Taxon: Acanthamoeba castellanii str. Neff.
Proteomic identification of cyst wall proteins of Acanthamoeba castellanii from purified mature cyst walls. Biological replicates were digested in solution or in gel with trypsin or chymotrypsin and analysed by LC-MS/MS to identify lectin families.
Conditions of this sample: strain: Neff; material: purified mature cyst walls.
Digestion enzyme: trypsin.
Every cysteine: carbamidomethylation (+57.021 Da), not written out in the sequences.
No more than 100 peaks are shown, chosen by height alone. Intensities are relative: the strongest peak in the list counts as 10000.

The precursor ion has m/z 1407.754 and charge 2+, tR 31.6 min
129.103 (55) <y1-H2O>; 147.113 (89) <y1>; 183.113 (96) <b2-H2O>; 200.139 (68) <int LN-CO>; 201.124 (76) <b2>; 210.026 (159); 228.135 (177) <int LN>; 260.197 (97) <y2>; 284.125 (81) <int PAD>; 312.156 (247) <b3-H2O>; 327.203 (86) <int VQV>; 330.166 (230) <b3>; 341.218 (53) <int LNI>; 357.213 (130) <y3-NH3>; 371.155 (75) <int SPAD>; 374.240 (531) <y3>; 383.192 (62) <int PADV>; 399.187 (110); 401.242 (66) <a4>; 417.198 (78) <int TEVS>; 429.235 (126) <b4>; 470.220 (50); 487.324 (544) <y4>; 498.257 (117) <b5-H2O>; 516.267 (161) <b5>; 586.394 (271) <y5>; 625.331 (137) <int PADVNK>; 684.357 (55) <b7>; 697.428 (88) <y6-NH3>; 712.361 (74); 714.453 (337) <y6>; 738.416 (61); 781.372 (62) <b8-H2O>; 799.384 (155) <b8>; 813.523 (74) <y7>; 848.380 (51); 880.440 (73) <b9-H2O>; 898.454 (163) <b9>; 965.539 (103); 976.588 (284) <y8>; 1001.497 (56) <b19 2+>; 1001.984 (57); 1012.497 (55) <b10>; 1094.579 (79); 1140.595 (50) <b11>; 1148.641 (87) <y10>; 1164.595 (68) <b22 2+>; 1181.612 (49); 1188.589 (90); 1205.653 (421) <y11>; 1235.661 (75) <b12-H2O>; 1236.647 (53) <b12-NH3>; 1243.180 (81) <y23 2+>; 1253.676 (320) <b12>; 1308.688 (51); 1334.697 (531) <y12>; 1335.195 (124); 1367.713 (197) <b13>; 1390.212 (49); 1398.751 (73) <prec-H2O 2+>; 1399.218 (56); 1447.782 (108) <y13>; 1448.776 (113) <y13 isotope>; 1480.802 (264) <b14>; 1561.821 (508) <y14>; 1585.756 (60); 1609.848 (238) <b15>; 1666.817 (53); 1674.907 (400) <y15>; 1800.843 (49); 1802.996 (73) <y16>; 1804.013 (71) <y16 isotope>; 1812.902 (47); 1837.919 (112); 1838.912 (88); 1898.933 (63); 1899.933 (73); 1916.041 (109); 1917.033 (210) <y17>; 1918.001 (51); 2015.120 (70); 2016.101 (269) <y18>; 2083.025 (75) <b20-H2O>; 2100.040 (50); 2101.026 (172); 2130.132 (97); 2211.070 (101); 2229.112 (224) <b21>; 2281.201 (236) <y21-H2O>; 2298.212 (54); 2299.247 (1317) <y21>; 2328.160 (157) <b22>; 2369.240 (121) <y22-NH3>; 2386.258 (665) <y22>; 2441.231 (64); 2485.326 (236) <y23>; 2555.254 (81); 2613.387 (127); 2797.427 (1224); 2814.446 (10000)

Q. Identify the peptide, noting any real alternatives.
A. VTEVSPADVNKLNIEGGDYVQVINIK
Reliability: 0.99